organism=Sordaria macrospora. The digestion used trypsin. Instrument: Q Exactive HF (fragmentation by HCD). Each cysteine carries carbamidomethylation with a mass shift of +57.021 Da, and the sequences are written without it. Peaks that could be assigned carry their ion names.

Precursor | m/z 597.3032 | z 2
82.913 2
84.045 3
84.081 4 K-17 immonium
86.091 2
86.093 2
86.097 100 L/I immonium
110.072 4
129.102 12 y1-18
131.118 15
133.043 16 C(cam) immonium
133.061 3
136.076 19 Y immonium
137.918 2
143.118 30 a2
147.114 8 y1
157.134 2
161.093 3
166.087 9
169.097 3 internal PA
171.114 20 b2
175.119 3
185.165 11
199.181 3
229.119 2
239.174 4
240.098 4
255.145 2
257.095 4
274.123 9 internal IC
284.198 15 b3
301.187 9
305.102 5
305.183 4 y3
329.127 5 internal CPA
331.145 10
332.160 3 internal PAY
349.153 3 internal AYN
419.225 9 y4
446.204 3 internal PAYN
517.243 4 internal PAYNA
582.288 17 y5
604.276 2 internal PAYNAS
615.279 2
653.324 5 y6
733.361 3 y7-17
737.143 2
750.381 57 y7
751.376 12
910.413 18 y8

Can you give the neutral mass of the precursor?
Computed: 1192.592 Da. Method: (m/z − 1.00728) × 2.

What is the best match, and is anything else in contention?
GLICPAYNASK
Match confidence: confident
Next best: none

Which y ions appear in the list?
y1, y3, y4, y5, y6, y7 and y8.